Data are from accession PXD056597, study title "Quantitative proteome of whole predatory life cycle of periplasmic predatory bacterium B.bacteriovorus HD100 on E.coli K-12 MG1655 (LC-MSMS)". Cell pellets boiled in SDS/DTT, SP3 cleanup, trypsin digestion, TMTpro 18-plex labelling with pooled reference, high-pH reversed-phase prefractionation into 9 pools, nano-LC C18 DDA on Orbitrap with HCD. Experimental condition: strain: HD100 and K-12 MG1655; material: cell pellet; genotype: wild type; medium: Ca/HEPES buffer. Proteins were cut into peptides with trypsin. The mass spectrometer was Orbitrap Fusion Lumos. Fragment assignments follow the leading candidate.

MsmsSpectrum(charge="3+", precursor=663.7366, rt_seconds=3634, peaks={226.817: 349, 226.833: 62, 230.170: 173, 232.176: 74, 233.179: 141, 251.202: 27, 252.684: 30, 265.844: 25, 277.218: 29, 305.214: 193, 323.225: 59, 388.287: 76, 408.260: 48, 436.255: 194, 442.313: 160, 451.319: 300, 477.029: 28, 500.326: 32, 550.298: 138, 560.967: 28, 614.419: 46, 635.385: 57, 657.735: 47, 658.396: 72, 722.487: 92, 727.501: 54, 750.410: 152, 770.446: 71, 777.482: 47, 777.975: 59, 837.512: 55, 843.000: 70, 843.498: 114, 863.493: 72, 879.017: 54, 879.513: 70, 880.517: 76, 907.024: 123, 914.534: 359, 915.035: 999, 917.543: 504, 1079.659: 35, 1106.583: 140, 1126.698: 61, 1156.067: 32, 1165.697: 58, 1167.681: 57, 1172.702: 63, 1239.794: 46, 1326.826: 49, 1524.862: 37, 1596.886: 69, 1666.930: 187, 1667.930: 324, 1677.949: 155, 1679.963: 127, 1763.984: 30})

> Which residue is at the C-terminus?
It is lysine (K).

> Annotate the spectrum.
* 451.319 = y1 +K[+304.2071]
* 442.313 = y2++ +K[+304.2071]
* 1126.698 = y4 +QD
* 1239.794 = y5 +I
* 1326.826 = y6 +S
* 777.482 = y8++ +NL
* 436.255 = b1 +[+304.2071]-M
* 550.298 = b2 +N
* 750.410 = b4 +LS
* 863.493 = b5 +I
* 1106.583 = b7 +QD
* 408.260 = a1
* 635.385 = a3
* 657.735 = precursor-H2O+++
* 305.214 = cleaved tag

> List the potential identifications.
[+304.2071]-MNLSIQDK[+304.2071]K[+304.2071]
Match confidence: confident
Also possible: none close

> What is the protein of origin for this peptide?
Putative tRNA/rRNA methyltransferase (trmH, Q6MMA4), residues 1 to 9.